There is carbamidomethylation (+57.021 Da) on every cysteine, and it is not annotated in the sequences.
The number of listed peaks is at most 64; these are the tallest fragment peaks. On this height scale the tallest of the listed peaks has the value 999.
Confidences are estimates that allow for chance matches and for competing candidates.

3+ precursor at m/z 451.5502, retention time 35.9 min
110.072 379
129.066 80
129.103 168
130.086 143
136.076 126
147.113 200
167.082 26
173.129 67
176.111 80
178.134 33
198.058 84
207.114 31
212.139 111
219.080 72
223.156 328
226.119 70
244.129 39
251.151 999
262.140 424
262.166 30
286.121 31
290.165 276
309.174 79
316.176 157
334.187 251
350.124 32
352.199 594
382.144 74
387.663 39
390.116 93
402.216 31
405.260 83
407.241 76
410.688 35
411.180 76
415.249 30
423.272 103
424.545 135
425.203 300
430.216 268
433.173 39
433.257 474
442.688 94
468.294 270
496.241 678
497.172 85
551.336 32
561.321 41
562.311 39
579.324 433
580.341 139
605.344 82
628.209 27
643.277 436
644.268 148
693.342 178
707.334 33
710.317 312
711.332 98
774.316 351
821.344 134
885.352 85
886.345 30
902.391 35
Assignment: HLTVQMM[Oxidation]AYDK, 99%
Modifications: oxidation on M7; Chemical formula: C58H93N15O18S2; Cleavages seen: 8 of 10; Order not shown by the fragments: H1-L2, V4-Q5
What each peak is: 251.151: b2; 496.241: y4; 352.199: b3; 433.257: b4-H2O; 643.277: y5; 579.324: b5; 262.140: y2; 110.072: imm H; 774.316: y6; 223.156: a2; 710.317: y6-CH4SO; 425.203: y3; 290.165: b5^2; 430.216: parent-CH4SO^3; 334.187: b3-H2O; 147.113: y1; 693.342: b6-NH3; 129.103: y1-H2O; 130.086: y1-NH3; 136.076: imm Y; 442.688: y7-H2O^2; 497.172: int(M[Oxidation]AYD); 885.352: y7-NH3; 382.144: int(M[Oxidation]AY); 219.080: int(M[Oxidation]A); 561.321: b5-H2O; 387.663: y6^2; 244.129: y2-H2O

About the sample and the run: Species sampled: Homo sapiens. Protease for the digest: trypsin. Fragmentation was carried out by HCD.